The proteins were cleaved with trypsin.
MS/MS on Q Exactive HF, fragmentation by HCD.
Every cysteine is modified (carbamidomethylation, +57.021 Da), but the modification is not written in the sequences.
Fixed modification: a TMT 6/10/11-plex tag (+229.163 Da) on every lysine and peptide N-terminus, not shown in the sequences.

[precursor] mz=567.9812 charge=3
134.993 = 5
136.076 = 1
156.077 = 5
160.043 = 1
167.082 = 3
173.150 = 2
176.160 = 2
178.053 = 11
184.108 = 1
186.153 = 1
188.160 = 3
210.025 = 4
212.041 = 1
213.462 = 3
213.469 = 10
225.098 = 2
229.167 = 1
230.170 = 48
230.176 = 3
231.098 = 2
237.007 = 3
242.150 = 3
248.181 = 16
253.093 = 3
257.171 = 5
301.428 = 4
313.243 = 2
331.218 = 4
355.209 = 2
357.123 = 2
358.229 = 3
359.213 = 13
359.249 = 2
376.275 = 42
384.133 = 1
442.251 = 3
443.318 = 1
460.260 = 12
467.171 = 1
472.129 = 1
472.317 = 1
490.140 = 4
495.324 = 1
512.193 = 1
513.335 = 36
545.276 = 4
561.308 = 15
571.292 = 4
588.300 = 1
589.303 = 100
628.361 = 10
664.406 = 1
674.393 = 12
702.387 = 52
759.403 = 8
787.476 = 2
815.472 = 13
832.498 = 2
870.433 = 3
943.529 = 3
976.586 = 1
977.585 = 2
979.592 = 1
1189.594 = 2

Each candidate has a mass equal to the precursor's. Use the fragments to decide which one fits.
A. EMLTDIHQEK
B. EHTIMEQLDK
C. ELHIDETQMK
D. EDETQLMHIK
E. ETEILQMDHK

E
Matched b and y ions: 2 for A, 2 for B, 2 for C, 2 for D and 12 for E.

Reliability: high
Interpreted peaks: 589.303 -> b3+, 702.387 -> b4+, 230.170 -> intact tag, 376.275 -> y1+, 513.335 -> y2+, 561.308 -> a3+, 815.472 -> b5+, 359.213 -> b1+, 674.393 -> a4+, 460.260 -> b2+, 628.361 -> y3+, 759.403 -> y4+, 257.171 -> y2++, 331.218 -> a1+, 571.292 -> b3-H2O+, 943.529 -> b6+, 253.093 -> int DH, 870.433 -> y5-NH3+, 242.150 -> int LQ, 442.251 -> b2-H2O+, 225.098 -> int DH-CO, 231.098 -> int TE, 787.476 -> a5+, 359.249 -> y1-NH3+, 1189.594 -> b8+, 384.133 -> int MDH, 495.324 -> y2-H2O+, 512.193 -> int QMDH